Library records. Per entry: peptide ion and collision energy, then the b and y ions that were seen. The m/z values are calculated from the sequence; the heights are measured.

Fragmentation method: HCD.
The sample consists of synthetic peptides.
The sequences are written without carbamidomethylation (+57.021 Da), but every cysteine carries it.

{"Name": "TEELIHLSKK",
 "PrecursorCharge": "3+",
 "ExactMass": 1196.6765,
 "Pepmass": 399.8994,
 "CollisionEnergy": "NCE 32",
 "ms2": [[147.1128, 57, "y1"], [231.0975, 70, "b2"], [275.2078, 16, "y2"], [306.6950, 49, "y5^2+"], [360.1401, 10, "b3"], [362.1872, 3, "b6^2+"], [362.2398, 54, "y3"], [363.2371, 35, "y6^2+"], [419.7791, 26, "y7^2+"], [473.2242, 5, "b4"], [475.3239, 51, "y4"], [484.3004, 41, "y8^2+"], [548.8217, 16, "y9^2+"], [586.3083, 3, "b5"], [612.3828, 100, "y5"], [725.4669, 47, "y6"], [838.5509, 17, "y7"]]}

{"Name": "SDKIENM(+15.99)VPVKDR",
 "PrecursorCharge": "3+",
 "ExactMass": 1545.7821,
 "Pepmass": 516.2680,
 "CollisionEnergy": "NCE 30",
 "ms2": [[175.1190, 14, "y1"], [203.0663, 5, "b2"], [307.6847, 29, "y5^2+"], [331.1612, 6, "b3"], [344.1690, 3, "b6^2+"], [357.2189, 3, "y6^2+"], [417.6867, 19, "b7^2+"], [418.2408, 3, "y3"], [444.2453, 7, "b4"], [467.2209, 4, "b8^2+"], [487.7580, 12, "y8^2+"], [517.3093, 3, "y4"], [552.2793, 26, "y9^2+"], [608.8214, 40, "y10^2+"], [614.3621, 100, "y5"], [672.8688, 10, "y11^2+"], [687.3308, 12, "b6"], [713.4304, 5, "y6"], [730.3823, 4, "y12^2+"], [834.3662, 14, "b7"], [933.4346, 6, "b8"]]}

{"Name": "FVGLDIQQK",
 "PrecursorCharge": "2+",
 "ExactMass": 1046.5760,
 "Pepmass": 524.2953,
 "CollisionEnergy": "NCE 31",
 "ms2": [[147.1128, 17, "y1"], [247.1441, 28, "b2"], [275.1714, 6, "y2"], [304.1656, 15, "b3"], [403.2299, 9, "y3"], [450.7611, 3, "y8^2+"], [516.3140, 9, "y4"], [631.3409, 21, "y5"], [801.4465, 100, "y7"], [900.5149, 6, "y8"]]}

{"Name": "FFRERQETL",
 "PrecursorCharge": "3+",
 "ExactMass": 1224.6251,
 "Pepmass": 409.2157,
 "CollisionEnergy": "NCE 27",
 "ms2": [[132.1019, 41, "y1"], [233.1496, 7, "y2"], [295.1441, 2, "b2"], [368.6981, 5, "b5^2+"], [432.7274, 13, "b6^2+"], [466.2514, 4, "y7^2+"], [497.2487, 100, "b7^2+"], [539.7856, 32, "y8^2+"], [547.7725, 57, "b8^2+"], [736.3889, 2, "b5"]]}

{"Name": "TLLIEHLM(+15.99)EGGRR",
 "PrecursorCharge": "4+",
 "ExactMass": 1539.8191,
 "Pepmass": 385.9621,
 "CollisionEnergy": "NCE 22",
 "ms2": [[130.0854, 1, "y3^3+"], [175.1190, 6, "y1"], [215.1390, 14, "b2"], [223.1351, 3, "y4^2+"], [278.8132, 1, "y7^3+"], [287.6564, 1, "y5^2+"], [324.4995, 4, "y8^3+"], [328.2231, 1, "b3"], [354.2080, 1, "b6^2+"], [361.1741, 1, "y6^2+"], [367.5137, 7, "y9^3+"], [405.2084, 19, "y10^3+"], [417.7162, 6, "y7^2+"], [442.9031, 100, "y11^3+"], [480.5978, 11, "y12^3+"], [486.2456, 13, "y8^2+"], [550.7669, 46, "y9^2+"], [607.3090, 16, "y10^2+"], [663.8510, 2, "y11^2+"]]}

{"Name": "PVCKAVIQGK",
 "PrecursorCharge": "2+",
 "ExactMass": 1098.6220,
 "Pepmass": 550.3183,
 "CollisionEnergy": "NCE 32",
 "ms2": [[147.1128, 43, "y1"], [197.1284, 57, "b2"], [204.1343, 49, "y2"], [332.1928, 25, "y3"], [357.1591, 35, "b3"], [445.2769, 26, "y4"], [452.2577, 70, "y8^2+"], [477.2655, 6, "b9^2+"], [485.2541, 11, "b4"], [501.7919, 41, "y9^2+"], [544.3453, 14, "y5"], [556.2912, 17, "b5"], [615.3824, 53, "y6"], [655.3596, 26, "b6"], [743.4774, 50, "y7"], [768.4437, 13, "b7"], [896.5023, 15, "b8"], [903.5081, 100, "y8"], [1002.5765, 27, "y9"]]}

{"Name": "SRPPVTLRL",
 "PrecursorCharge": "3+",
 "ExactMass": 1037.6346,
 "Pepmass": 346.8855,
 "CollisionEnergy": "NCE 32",
 "ms2": [[132.1019, 2, "y1"], [219.6266, 2, "b4^2+"], [244.1404, 42, "b2"], [288.2030, 15, "y2"], [341.1932, 100, "b3"], [401.2871, 18, "y3"], [502.3347, 66, "y4"], [537.3143, 5, "b5"], [601.4032, 5, "y5"]]}

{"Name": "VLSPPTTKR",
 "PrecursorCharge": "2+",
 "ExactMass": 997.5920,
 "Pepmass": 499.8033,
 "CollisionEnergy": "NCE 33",
 "ms2": [[175.1190, 10, "y1"], [213.1598, 36, "b2"], [300.1918, 10, "b3"], [301.6847, 14, "y5^2+"], [303.2139, 1, "y2"], [350.2110, 100, "y6^2+"], [393.7271, 45, "y7^2+"], [404.2616, 2, "y3"], [450.2691, 3, "y8^2+"], [505.3093, 5, "y4"], [602.3621, 58, "y5"], [699.4148, 54, "y6"], [786.4468, 76, "y7"], [899.5309, 6, "y8"]]}

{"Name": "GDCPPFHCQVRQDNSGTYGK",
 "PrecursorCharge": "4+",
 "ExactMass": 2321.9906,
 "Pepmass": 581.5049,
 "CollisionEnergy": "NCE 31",
 "ms2": [[147.1128, 7, "y1"], [173.0557, 12, "b2"], [204.1343, 10, "y2"], [333.0863, 14, "b3"], [367.1976, 6, "y3"], [468.2453, 1, "y4"], [525.2667, 1, "y5"], [550.5865, 8, "y14^3+"], [563.2678, 3, "y10^2+"], [599.6093, 4, "y15^3+"], [612.2988, 1, "y6"], [612.8020, 1, "y11^2+"], [631.9602, 35, "y16^3+"], [664.3111, 100, "y17^3+"], [676.8313, 2, "y12^2+"], [717.6547, 7, "y18^3+"], [726.3417, 5, "y7"], [756.8466, 10, "y13^2+"], [825.3761, 12, "y14^2+"], [898.9103, 6, "y15^2+"], [947.4366, 14, "y16^2+"]]}

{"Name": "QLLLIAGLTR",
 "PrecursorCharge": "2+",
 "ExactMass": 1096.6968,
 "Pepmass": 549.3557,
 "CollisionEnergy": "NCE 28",
 "ms2": [[175.1190, 3, "y1"], [242.1499, 32, "b2"], [276.1666, 4, "y2"], [315.7003, 2, "y6^2+"], [355.2340, 30, "b3"], [372.2423, 3, "y7^2+"], [389.2507, 3, "y3"], [428.7844, 2, "y8^2+"], [446.2722, 37, "y4"], [468.3181, 11, "b4"], [485.3264, 1, "y9^2+"], [517.3093, 100, "y5"], [581.4021, 3, "b5"], [630.3933, 81, "y6"], [652.4392, 1, "b6"], [709.4607, 1, "b7"], [743.4774, 51, "y7"], [856.5615, 58, "y8"], [969.6455, 3, "y9"]]}

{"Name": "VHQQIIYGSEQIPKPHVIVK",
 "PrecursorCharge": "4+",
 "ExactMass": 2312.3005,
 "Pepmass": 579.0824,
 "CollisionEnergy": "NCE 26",
 "ms2": [[147.1128, 2, "y1"], [237.1346, 3, "b2"], [246.1812, 2, "y2"], [247.1295, 2, "b4^2+"], [303.6715, 9, "b5^2+"], [359.2653, 2, "y3"], [360.2136, 5, "b6^2+"], [365.1932, 2, "b3"], [441.7452, 1, "b7^2+"], [458.3337, 1, "y4"], [458.9417, 1, "y12^3+"], [459.3002, 2, "y8^2+"], [477.9488, 2, "y13^3+"], [493.2518, 26, "b4"], [513.7720, 1, "b9^2+"], [515.8422, 1, "y9^2+"], [532.3032, 13, "y14^3+"], [569.9979, 1, "y15^3+"], [573.6457, 2, "b15^3+"], [606.3358, 61, "b5"], [619.3320, 1, "b16^3+"], [644.3928, 3, "y11^2+"], [687.9088, 9, "y12^2+"], [692.4454, 4, "y6"], [716.4196, 48, "y13^2+"], [719.4199, 19, "b6"], [747.3910, 1, "b13^2+"], [797.9512, 100, "y14^2+"], [854.4932, 13, "y15^2+"], [882.4832, 1, "b7"], [917.5931, 16, "y8"], [1030.6771, 1, "y9"], [1158.7357, 1, "y10"]]}

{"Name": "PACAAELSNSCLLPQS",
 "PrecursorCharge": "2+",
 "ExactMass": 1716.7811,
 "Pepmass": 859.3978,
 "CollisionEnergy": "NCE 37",
 "ms2": [[106.0499, 1, "y1"], [169.0972, 5, "b2"], [234.1084, 21, "y2"], [329.1278, 19, "b3"], [331.1612, 100, "y3"], [400.1649, 15, "b4"], [444.2453, 2, "y4"], [471.2020, 17, "b5"], [600.2446, 32, "b6"], [713.3287, 19, "b7"], [800.3607, 6, "b8"], [914.4036, 3, "b9"], [1001.4357, 3, "b10"], [1161.4663, 1, "b11"], [1247.5936, 1, "y11"], [1274.5504, 1, "b12"]]}

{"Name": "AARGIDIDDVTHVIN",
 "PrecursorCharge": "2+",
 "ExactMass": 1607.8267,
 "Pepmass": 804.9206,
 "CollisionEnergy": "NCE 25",
 "ms2": [[133.0608, 5, "y1"], [482.2722, 4, "y4"], [564.2882, 3, "b11^2+"], [583.3198, 4, "y5"], [584.3151, 5, "b6"], [632.8177, 54, "b12^2+"], [682.3519, 100, "b13^2+"], [738.8939, 78, "b14^2+"], [797.4152, 3, "y7"], [812.4261, 5, "b8"], [912.4421, 2, "y8"], [927.4531, 6, "b9"], [1025.5262, 3, "y9"], [1026.5215, 6, "b10"], [1127.5691, 11, "b11"], [1264.6281, 3, "b12"]]}